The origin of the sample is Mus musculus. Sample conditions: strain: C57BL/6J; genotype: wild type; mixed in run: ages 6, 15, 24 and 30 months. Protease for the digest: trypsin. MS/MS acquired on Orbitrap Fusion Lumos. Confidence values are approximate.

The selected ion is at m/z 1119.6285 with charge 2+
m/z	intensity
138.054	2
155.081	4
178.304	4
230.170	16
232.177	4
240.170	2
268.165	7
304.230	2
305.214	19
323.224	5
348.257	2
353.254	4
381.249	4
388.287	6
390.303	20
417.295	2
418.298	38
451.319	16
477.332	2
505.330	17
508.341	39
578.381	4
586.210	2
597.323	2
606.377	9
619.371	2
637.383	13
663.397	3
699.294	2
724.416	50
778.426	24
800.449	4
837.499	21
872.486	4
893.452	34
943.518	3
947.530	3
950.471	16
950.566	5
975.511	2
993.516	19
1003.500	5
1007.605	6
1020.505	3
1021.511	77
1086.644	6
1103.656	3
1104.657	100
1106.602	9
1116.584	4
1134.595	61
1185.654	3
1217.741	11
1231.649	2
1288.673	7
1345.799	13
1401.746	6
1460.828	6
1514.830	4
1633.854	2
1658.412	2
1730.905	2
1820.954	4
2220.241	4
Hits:
  (+304.21)-LSTGDDGALPGLISEGK(+304.21), 99%
Molecular formula: C85[13C]14H166N20[15N]4O33
Error: +1.1 ppm
Share of listed intensity explained: 88%
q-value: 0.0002
Neutral mass: 2237.242 Da
Order not fixed by the main ion series: none
Ions assigned: 155.081 -> internal PG, 268.165 -> internal LPG, 305.214 -> tag ion, 381.249 -> internal LPGL, 390.303 -> a1, 418.298 -> b1, 451.319 -> y1, 477.332 -> a2, 505.330 -> b2, 508.341 -> y2, 578.381 -> a3, 597.323 -> internal PGLISE, 606.377 -> b3, 619.371 -> y3-H2O, 637.383 -> y3, 663.397 -> b4, 724.416 -> y4, 778.426 -> b5, 837.499 -> y5, 893.452 -> b6, 950.471 -> b7, 993.516 -> a8, 1003.500 -> b8-H2O, 1007.605 -> y7, 1021.511 -> b8, 1086.644 -> y8-H2O, 1104.657 -> y8, 1106.602 -> a9, 1116.584 -> b9-H2O, 1134.595 -> b9, 1217.741 -> y9, 1231.649 -> b10, 1288.673 -> b11, 1345.799 -> y11, 1401.746 -> b12, 1460.828 -> y12, 1514.830 -> b13, 1730.905 -> b15, 1820.954 -> y16